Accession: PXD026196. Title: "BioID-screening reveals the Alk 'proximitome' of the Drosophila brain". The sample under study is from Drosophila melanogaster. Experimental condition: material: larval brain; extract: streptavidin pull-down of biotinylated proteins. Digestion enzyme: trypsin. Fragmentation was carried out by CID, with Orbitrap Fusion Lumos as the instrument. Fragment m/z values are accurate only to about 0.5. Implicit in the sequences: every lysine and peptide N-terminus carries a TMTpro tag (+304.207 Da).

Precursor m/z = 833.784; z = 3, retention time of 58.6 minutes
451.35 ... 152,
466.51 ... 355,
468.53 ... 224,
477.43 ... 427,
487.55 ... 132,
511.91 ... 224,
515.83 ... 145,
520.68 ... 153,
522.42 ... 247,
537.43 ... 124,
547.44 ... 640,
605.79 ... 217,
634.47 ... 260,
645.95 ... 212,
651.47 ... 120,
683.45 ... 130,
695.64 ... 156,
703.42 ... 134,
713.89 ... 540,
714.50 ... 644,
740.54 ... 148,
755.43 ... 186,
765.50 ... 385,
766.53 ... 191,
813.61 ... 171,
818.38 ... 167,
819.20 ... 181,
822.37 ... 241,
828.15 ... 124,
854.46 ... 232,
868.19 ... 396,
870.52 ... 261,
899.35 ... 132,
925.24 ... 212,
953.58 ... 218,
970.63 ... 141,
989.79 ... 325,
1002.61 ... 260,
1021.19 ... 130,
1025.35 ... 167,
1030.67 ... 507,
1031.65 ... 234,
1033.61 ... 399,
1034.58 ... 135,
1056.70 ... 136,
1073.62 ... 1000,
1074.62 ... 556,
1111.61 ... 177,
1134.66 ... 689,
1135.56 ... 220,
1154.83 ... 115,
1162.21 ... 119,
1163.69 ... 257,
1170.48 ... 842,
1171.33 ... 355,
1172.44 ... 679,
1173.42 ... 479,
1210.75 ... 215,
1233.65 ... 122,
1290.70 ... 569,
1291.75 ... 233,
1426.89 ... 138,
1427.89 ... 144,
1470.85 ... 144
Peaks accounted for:
m/z 451.35: y1
m/z 522.42: y2
m/z 651.47: y3
m/z 765.50: y4
m/z 487.55: y6++
m/z 1030.67: y7
m/z 515.83: y7++
m/z 1426.89: y10
m/z 713.89: y10++
m/z 813.61: y13++
m/z 870.52: y14++
m/z 899.35: y15++
m/z 547.44: b3
m/z 703.42: b5
m/z 1002.61: b9
m/z 1073.62: b10
m/z 537.43: b10++
m/z 868.19: b16++
m/z 925.24: b17++
m/z 989.79: b18++
m/z 1025.35: b19++
m/z 634.47: y3-NH3
m/z 828.15: precursor-H2O+++
m/z 766.53: y4 isotope
m/z 1031.65: y7 isotope
m/z 1074.62: b10 isotope
m/z 1427.89: y10 isotope
Top candidate: GQGGVGNGAAPWIGHANEAK [99%]
Formula: C97[13C]14H173N29[15N]4O32; Monoisotopic mass: 2498.3275 Da; Cleavages seen: 12 of 19; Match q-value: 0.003